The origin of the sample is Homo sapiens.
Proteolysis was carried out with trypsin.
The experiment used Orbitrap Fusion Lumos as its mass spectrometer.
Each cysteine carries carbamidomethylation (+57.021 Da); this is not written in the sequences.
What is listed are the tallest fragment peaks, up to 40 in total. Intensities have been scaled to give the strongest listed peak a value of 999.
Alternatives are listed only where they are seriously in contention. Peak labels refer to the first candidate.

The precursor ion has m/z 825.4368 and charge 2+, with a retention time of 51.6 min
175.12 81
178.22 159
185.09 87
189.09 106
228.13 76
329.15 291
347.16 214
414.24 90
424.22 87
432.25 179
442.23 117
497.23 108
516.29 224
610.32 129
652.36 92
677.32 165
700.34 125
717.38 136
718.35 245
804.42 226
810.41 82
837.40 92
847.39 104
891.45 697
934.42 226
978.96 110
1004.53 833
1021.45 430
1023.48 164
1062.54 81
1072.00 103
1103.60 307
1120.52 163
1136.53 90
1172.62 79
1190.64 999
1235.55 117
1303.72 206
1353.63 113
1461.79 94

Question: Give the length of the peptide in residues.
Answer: 16 amino acid residues.

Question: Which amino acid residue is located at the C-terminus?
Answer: Lysine (K)

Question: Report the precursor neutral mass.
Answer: A neutral mass of 1648.859 Da follows from (m/z − 1.00728) × 2.

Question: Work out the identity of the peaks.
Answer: 432.25 (y3), 717.38 (y6), 804.42 (y7), 891.45 (y8), 1004.53 (y9), 1190.64 (y11), 1303.72 (y12), 652.36 (y12++), 1461.79 (y14), 189.09 (b2), 347.16 (b4), 1103.60 (b12), 1172.62 (y11-H2O), 329.15 (b4-H2O), 442.23 (b5-H2O)

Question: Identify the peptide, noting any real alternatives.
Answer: STGTISVISSGLDREK
Confidence: confident
Further peaks fit a co-eluting peptide: TTQWHRPSLMDVSSESDNNIR, charge 3, m/z 825.05; its peaks: 175.12 (y1), 516.29 (y4), 718.35 (y6), 847.39 (y7), 934.42 (y8), 1021.45 (y9), 1120.52 (y10), 1235.55 (y11), 1353.63 (b11)